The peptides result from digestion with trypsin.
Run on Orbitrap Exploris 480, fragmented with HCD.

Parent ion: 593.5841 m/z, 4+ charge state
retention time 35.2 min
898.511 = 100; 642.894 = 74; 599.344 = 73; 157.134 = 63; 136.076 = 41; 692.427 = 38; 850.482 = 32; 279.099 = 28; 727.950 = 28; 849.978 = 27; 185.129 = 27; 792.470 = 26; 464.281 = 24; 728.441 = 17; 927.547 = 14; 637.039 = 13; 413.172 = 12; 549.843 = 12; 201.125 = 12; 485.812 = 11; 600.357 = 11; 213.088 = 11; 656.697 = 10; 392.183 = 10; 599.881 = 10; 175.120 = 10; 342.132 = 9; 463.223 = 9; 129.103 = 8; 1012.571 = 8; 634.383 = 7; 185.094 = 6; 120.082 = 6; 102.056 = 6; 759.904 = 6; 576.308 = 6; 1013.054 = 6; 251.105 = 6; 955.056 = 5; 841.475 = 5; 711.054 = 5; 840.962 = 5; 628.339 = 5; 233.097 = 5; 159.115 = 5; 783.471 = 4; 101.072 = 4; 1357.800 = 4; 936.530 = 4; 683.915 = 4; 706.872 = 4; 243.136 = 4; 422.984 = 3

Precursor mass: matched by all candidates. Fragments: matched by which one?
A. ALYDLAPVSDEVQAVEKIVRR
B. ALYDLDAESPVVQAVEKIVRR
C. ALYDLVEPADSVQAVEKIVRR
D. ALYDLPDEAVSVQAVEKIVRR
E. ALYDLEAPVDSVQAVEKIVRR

Selected: D, ALYDLPDEAVSVQAVEKIVRR. The counts of b and y ions that match are 11 for A, 11 for B, 12 for C, 16 for D and 12 for E.

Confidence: confident
Annotation: 101.07 -> Imm-Q, 102.06 -> Imm-E, 136.08 -> Imm-Y, 157.13 -> a2, 175.12 -> y1, 185.09 -> internal-PD-CO, 185.13 -> b2, 213.09 -> internal-PD, 251.11 -> internal-YD-CO, 279.10 -> internal-YD, 342.13 -> internal-PDE, 392.18 -> internal-LYD, 413.17 -> internal-PDEA, 463.22 -> b4, 485.81 -> y8++, 549.84 -> y9++, 576.31 -> b5, 599.34 -> y16+++, 634.38 -> y11-NH3++, 637.04 -> y17+++, 642.89 -> y11++, 683.92 -> y12-NH3++, 692.43 -> y12++, 727.95 -> y13++, 783.47 -> y14-H2O++, 792.47 -> y14++, 841.48 -> y15-NH3++, 849.98 -> y15++, 850.48 -> y15++ iso1, 898.51 -> y16++, 955.06 -> y17++, 1012.57 -> y18++